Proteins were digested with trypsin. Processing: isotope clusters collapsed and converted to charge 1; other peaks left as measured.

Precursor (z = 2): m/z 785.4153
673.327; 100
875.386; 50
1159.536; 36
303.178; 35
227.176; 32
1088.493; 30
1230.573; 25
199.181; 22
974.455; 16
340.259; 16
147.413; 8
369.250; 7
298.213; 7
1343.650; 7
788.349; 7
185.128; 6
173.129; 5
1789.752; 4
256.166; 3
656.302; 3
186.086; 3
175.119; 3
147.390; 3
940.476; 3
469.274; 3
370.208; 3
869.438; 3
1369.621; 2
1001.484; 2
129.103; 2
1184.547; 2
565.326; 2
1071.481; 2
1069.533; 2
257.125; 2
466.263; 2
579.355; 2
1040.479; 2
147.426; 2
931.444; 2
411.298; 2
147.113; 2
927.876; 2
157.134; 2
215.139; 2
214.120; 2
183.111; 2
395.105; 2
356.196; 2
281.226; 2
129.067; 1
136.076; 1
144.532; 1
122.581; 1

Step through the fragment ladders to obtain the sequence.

The uncharged mass of the precursor at m/z 785.4153 (2+) is 1568.816 Da.

Starting from water plus a proton (19.018), the y series reads from the C-terminus:
y1 175.119: +156.101 = R
y2 303.178: +128.059 = Q
y? 673.327: +370.149 = residues left unassigned
y? 788.349: +115.022 = D
y? 875.386: +87.037 = S
y? 974.455: +99.069 = V
y? 1088.493: +114.038 = N
y? 1159.536: +71.043 = A
y? 1230.573: +71.037 = A
y? 1343.650: +113.077 = L/I
Remainder from the last y ion to MH+: 226.17 = tentatively L/I + L/I

b ions read from the N-terminal end; the starting point is a proton (1.007):
b2 227.176: +226.169 = tentatively L/I + L/I
b3 340.259: +113.083 = L/I
b4 411.298: +71.039 = A

Result: <226.169>LAANVSD<370.149>QR, incomplete where a mass is shown. L = Leu or Ile.

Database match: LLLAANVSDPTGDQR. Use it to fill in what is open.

Gap 226.169 -> LL (226.168)
Gap 370.149 -> PTGD (370.149)
Peptide mass: 1568.816 Da (calculated).

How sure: 99%
Fragment assignments:
175.12: y1
303.18: y2
673.33: y6
788.35: y7
875.39: y8
974.46: y9
1088.49: y10
1159.54: y11
1230.57: y12
1343.65: y13
227.18: b2
340.26: b3
411.30: b4
656.30: y6-NH3
1071.48: y10-NH3
579.36: b6-NH3
199.18: a2
157.13: internal LA-CO
185.13: internal LA
186.09: internal AN
214.12: internal NV
256.17: internal LAA
257.13: internal AAN
298.21: internal LLA
356.20: internal AANV
369.25: internal LLAA
370.21: internal LAAN